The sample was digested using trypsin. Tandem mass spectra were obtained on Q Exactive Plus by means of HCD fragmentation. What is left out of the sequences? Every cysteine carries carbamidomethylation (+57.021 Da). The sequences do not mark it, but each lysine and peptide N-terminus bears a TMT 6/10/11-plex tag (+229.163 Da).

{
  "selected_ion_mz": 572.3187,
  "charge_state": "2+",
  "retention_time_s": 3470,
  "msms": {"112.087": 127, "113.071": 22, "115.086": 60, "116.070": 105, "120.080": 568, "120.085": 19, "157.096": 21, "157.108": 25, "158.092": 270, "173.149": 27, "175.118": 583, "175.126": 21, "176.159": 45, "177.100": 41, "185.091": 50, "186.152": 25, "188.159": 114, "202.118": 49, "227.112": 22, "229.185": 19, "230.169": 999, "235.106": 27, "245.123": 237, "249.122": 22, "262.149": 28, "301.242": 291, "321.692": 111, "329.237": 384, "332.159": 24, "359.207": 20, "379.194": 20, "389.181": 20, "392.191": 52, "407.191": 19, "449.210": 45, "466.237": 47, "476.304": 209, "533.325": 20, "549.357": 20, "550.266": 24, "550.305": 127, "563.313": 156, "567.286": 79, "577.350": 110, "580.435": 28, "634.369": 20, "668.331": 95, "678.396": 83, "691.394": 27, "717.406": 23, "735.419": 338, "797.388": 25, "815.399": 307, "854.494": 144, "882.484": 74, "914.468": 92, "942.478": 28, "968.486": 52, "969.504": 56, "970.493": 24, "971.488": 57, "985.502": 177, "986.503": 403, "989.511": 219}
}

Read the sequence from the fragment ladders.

Precursor m/z = 572.3187, charge = 2+, neutral mass = 1142.623 Da.

Beginning at water plus a proton (19.018), read the y ions from the C-terminus:
y1 175.118: +156.100 = R
y2 262.149: +87.031 = S
y4 466.237: +204.088 = a gap that may be F + G (this step gives no order)
y5 567.286: +101.049 = T
y6 668.331: +101.045 = T
y7 815.399: +147.068 = F
Interval from the last y ion to the full peptide (MH+): 328.23 = V with the terminal +229.16

For the b series, read from the N-terminus and start from a proton (1.007):
b1 329.237: +328.230 = V with the terminal +229.16
b2 476.304: +147.067 = F
b3 577.350: +101.046 = T
b4 678.396: +101.046 = T
b5 735.419: +57.023 = G
b6 882.484: +147.065 = F
Remainder from the last b ion to MH+ minus water: 243.14 = a gap that may be R + S (this step gives no order)

matched_peptide = VFTTGFSR; calculated_mass = 1142.629 Da.

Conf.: very high
Annotation: 230.169 -> whole tag; 175.118 -> y1; 120.080 -> Imm-F; 329.237 -> b1; 735.419 -> b5; 815.399 -> y7; 301.242 -> a1; 158.092 -> y1-NH3; 245.123 -> y2-NH3; 476.304 -> b2; 563.313 -> parent-H2O 2+; 854.494 -> a6; 112.087 -> Imm-R-NH3; 577.350 -> b3; 668.331 -> y6; 678.396 -> b4; 567.286 -> y5; 882.484 -> b6; 392.191 -> y3-NH3; 466.237 -> y4; 449.210 -> y4-NH3; 262.149 -> y2; 235.106 -> int. FS; 157.108 -> y1-H2O; 797.388 -> y7-H2O; 717.406 -> b5-H2O; 249.122 -> int. FT; 549.357 -> a3; 407.191 -> int. FTTG